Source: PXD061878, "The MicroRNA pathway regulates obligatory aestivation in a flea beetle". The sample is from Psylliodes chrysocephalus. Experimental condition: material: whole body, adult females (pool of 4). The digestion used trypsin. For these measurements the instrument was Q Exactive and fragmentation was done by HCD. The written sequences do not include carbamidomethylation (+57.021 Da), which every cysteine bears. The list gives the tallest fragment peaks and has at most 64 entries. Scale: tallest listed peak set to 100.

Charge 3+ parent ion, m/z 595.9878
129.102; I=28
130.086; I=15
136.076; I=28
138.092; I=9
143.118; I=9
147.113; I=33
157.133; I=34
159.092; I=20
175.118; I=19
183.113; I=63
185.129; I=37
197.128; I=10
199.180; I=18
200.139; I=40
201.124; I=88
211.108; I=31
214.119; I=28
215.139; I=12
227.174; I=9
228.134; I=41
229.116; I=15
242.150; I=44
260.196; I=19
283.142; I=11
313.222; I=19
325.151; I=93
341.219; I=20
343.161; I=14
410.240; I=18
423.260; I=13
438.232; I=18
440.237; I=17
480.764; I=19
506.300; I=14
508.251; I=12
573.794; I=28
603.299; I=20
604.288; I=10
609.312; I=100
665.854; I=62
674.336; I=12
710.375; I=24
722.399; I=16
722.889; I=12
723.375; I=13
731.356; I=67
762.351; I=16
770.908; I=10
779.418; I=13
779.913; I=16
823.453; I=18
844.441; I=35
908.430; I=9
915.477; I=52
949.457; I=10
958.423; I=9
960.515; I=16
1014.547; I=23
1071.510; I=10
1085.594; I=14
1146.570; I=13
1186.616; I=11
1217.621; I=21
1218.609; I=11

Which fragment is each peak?
175.12 [y1 +R] | 440.24 [y4 +GAH] | 603.30 [y5 +Y] | 674.34 [y6 +A] | 731.36 [y7 +G] | 844.44 [y8 +L] | 915.48 [y9 +A] | 1014.55 [y10 +V] | 1085.59 [y11 +A] | 723.38 [y15(2+)] | 185.13 [b2 +IA] | 242.15 [b3 +G] | 341.22 [b4 +V] | 157.13 [a2] | 313.22 [a4] | 228.13 [int(AGV)] | 136.08 [immonium Y]

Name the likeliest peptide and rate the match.
IAGVMGATAVALGAYGAHR
Conf.: almost certain, 99%